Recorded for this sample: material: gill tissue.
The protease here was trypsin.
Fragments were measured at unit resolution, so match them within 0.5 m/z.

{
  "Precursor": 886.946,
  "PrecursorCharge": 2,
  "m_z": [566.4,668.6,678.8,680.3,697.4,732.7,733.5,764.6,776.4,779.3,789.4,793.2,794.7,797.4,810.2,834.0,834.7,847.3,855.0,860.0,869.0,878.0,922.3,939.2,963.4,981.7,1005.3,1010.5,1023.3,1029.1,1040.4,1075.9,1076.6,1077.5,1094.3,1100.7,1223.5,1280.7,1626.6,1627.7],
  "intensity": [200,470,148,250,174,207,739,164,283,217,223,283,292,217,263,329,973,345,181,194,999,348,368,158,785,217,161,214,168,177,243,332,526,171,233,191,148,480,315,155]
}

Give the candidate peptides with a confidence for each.
TNNYGFLETPYQVVK
Assignment confidence: 99%

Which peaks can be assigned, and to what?
mz,ion
834.7,y7
963.4,y8
733.5,y6
1076.6,y9
1280.7,y11
922.3,b8-NH3
878.0,precursor-H2O++
1626.6,b14
793.2,b7-NH3
810.2,b7
680.3,b6-NH3
1040.4,b9
779.3,y13++
697.4,b6
1077.5,y9 13C
1023.3,b9-NH3
939.2,b8
1627.7,b14 13C
1223.5,y10

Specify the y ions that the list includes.
y6, y7, y8, y9, y10, y11 and y13.

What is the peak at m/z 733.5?
It is y6 at m/z 733.5: the last 6 residues (PYQVVK), charge 1+.

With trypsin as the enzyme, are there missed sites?
No.